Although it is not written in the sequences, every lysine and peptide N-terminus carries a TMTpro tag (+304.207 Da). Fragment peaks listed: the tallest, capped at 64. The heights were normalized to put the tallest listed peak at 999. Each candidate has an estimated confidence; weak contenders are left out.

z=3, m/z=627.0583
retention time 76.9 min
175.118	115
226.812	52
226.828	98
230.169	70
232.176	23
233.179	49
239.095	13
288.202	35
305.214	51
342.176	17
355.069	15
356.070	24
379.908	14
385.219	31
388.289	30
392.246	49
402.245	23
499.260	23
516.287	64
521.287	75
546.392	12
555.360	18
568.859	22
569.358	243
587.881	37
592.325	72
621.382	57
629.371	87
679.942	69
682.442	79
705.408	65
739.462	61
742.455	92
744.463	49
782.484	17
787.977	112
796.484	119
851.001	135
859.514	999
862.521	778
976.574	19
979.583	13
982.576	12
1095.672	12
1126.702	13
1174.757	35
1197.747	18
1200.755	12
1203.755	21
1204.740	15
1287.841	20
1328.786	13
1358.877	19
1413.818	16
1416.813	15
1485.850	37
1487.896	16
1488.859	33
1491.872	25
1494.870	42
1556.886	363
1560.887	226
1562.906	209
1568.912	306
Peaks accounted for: 175.118 [y1] | 288.202 [y2] | 402.245 [y3] | 516.287 [y4] | 629.371 [y5] | 742.455 [y6] | 1174.757 [y7] | 587.881 [y7++] | 1287.841 [y8] | 1358.877 [y9] | 679.942 [y9++] | 744.463 [y10++] | 392.246 [b1] | 521.287 [b2] | 592.325 [b3] | 705.408 [b4] | 569.358 [b5++] | 682.442 [b7++] | 739.462 [b8++] | 796.484 [b9++] | 385.219 [y3-NH3] | 499.260 [y4-NH3] | 787.977 [b9-NH3++] | 621.382 [p-NH3+++] | 342.176 [int. LNN] | 305.214 [intact tag]
Top candidate: SEALKILNNIR
Certainty: 0.99
Modified residues: only the fixed ones
Precursor error: -0.9 ppm
Cleavages seen: 10 of 10
Order not fixed by the main ion series: none

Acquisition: The digest was prepared with trypsin. Run on Orbitrap Fusion Lumos.